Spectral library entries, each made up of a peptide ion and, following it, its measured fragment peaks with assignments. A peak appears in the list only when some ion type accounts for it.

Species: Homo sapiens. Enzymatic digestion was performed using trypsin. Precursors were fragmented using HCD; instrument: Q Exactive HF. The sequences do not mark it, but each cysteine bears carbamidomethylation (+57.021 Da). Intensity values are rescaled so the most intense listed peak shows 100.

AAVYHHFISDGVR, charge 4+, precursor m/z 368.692
{120.081, 100%} (F immonium)
{331.209, 83%} (y3)
{175.119, 67%} (y1)
{110.071, 51%} (H immonium)
{115.087, 34%} (a2)
{533.267, 33%} (y5)
{143.118, 31%} (int. AV-CO)
{136.076, 25%} (Y immonium)
{515.258, 23%} (y5-H2O)
{679.330, 23%} (b6)
{301.130, 23%} (int. YH)
{438.189, 22%} (int. YHH)
{446.233, 21%} (y4)
{158.092, 19%} (y1-NH3)
{400.201, 16%} (int. VYH)
{143.081, 16%} (b2)
{274.186, 14%} (y2)
{275.124, 14%} (int. HH)
{257.161, 12%} (y2-NH3)
{651.338, 11%} (a6)
{930.472, 11%} (y8)
{775.404, 10%} (y7-H2O)
{542.273, 6%} (b5)
{793.421, 6%} (y7)
{912.469, 6%} (y8-H2O)
{285.134, 6%} (int. HF)
{171.112, 6%} (int. AV)
{242.148, 5%} (b3)
{646.353, 5%} (y6)
{456.737, 5%} (y8-H2O++)
{428.228, 4%} (y4-H2O)
{628.342, 4%} (y6-H2O)
P(correct): 99%

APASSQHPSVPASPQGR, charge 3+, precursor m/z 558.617
{712.378, 100%} (y7)
{995.531, 66%} (y10)
{169.097, 49%} (b2)
{141.102, 46%} (a2)
{175.119, 23%} (y1)
{717.861, 22%} (y14++)
{356.691, 12%} (y7++)
{615.319, 12%} (y6)
{608.277, 11%} (int. PASSQH)
{457.247, 10%} (y4)
{544.285, 10%} (y5)
{753.374, 10%} (y15++)
{185.091, 7%} (int. PS)
P(correct): 99%

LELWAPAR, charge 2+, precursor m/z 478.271
{86.096, 100%} (L/I immonium)
{215.139, 20%} (a2)
{243.134, 18%} (b2)
{600.325, 16%} (y5)
{70.065, 15%} (P immonium)
{414.247, 13%} (y4)
{175.119, 12%} (y1)
{84.044, 12%} (E-H2O immonium)
{713.409, 12%} (y6)
{102.055, 9%} (E immonium)
{343.209, 6%} (y3)
{326.183, 5%} (y3-NH3)
{159.091, 4%} (W immonium)
{112.087, 4%} (R-NH3 immonium)
{158.092, 3%} (y1-NH3)
{225.123, 3%} (b2-H2O)
P(correct): 98%

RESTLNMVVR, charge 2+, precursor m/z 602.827
{594.314, 100%} (p-NH3++)
{175.119, 92%} (y1)
{86.096, 36%} (L/I immonium)
{832.400, 30%} (b7)
{1002.542, 22%} (a9)
{701.360, 22%} (b6)
{931.466, 22%} (b8)
{919.501, 21%} (y8)
{1048.549, 20%} (y9)
{593.825, 18%} (p-H2O++)
{1030.531, 16%} (b9)
{104.053, 15%} (M immonium)
{158.092, 13%} (y1-NH3)
{157.109, 7%} (y1-H2O)
{112.087, 7%} (R-NH3 immonium)
{257.162, 6%} (y2-NH3)
{102.055, 5%} (E immonium)
{84.044, 5%} (E-H2O immonium)
{274.187, 5%} (y2)
{618.339, 5%} (y5)
P(correct): 99%